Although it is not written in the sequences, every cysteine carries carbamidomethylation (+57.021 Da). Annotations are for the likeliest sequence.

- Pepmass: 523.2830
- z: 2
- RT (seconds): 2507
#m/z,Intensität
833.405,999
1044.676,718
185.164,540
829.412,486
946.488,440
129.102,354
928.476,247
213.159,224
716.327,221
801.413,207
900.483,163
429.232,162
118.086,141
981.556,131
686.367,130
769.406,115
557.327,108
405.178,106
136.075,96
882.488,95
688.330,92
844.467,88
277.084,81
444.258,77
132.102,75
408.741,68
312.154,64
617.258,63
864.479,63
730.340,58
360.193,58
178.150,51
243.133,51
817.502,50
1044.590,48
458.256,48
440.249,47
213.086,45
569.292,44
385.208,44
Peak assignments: [(118.086, "y1"), (429.232, "y4"), (557.327, "y5"), (686.367, "y6"), (833.405, "y7"), (946.488, "y8"), (213.159, "b2"), (360.193, "b3"), (829.412, "b7"), (928.476, "b8"), (769.406, "y7-CH4SO"), (882.488, "y8-CH4SO"), (864.479, "b8-CH4SO"), (185.164, "a2"), (801.413, "a7"), (900.483, "a8"), (213.086, "PD internal"), (277.084, "M(ox)E internal"), (312.154, "PDV internal"), (405.178, "M(ox)EK internal"), (440.249, "KPDV internal")]
Likeliest peptide: VLM(ox)EKPDVV
ID confidence: 0.99
Runners-up: n/a
Modifications: oxidation on M3 | Molecular formula: C46H80N10O15S | Matched intensity: 66% | Bonds covered: 7 of 8

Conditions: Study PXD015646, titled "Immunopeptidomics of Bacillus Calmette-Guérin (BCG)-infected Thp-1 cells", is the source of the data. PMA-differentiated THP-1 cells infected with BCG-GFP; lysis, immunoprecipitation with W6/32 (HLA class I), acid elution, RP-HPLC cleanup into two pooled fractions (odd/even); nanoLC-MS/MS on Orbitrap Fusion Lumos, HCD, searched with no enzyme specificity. The sample: organism: Homo sapiens infected with Mycobacterium bovis BCG; strain: THP-1; material: macrophage-like cells (PMA-differentiated); treatment: infection with BCG-GFP; extract: HLA class I-bound peptides (W6/32 immunoprecipitation); fraction: pooled odd HPLC fractions. These peptides were analyzed without prior protease digestion. Spectrometer: Orbitrap Fusion Lumos.